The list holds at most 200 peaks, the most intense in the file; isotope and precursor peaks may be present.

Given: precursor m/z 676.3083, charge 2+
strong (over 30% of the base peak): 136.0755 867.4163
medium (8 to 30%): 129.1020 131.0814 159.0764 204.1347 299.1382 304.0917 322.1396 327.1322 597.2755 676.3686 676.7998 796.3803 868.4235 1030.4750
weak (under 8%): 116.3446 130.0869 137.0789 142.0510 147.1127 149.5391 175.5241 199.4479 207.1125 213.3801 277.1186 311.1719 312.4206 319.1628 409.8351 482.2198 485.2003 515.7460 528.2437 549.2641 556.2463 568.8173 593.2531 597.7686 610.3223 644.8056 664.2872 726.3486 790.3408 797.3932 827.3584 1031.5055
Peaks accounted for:
147.11  y1
204.13  y2
319.16  y3
482.22  y4
610.32  y5
796.38  y7
867.42  y8
1030.48  y9
515.75  y9(2+)
597.28  y10(2+)
159.08  b2
322.14  b3
485.20  b4
556.25  b5
129.10  y1-H2O
130.09  y1-NH3
131.08  a2
528.24  a5
299.14  internal YY-CO
327.13  internal YY
136.08  immonium Y
137.08  immonium Y+i
868.42  y8+i
Matches:
  SAYYAGEKYDGK - 90%
PTMs: none; Formula: C61H86N14O21; Mass error: -5.3 ppm; Share of listed intensity explained: 72%; Bonds covered: 9 of 11; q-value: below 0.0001; Protein: Gliding motility-associated protein GldM (SAMN05192540_0620, A0A1H4JWF0); Location: 240-251

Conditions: Sample source (organism): Maribacter sp. MAR_2009_72. Recorded for this sample: strain: MAR_2009_72 (DSM 29384); material: cells; medium: HaHa_100V with 0.3 g/L casamino acids; treatment: galactose; dose: 2 g/L; time: harvest at OD600 0.25. Enzyme: trypsin. The spectra come from Q Exactive HF, and fragmentation was by HCD.